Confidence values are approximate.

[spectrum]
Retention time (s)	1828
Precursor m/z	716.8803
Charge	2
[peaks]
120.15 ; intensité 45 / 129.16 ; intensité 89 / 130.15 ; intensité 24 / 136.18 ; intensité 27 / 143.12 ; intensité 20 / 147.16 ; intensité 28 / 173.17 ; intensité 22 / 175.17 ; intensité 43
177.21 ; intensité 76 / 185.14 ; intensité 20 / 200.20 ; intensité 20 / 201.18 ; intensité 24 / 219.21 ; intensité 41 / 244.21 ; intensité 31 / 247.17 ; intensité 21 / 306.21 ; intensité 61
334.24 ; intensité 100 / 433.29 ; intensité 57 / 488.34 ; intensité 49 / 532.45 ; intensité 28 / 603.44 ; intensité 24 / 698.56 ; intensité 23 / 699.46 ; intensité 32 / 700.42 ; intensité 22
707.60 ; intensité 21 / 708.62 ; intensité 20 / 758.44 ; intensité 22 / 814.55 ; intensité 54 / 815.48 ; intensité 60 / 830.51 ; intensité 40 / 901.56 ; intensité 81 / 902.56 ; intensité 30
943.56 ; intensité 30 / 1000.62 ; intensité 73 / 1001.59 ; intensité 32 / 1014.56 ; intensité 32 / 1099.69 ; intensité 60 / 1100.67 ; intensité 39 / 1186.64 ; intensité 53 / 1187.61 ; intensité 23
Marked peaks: 175.17 y1+, 488.34 y4+, 830.51 y7+, 901.56 y8+, 1000.62 y9+, 1099.69 y10+, 334.24 b2+, 433.29 b3+, 532.45 b4+, 698.56 b6-H2O+, 177.21 a1+, 306.21 a2+, 603.44 y5+ or b5+, 120.15 imm F, 902.56 y8+ isotope, 1001.59 y9+ isotope, 1100.67 y10+ isotope
Top hit: (+57.02)-FEVVAINDKGQR, probability 0.40; alternatively FE(+57.02)VVAINDKGQR, probability 0.30
Same sequence; the site is what is uncertain.
Precursor neutral mass: 1431.746 Da

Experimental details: The analysed material came from Exaiptasia diaphana. Protein digestion was performed with trypsin. Peptides were fragmented with HCD and the spectra were recorded on Orbitrap Fusion Lumos. Fragment tolerance: 0.5 m/z.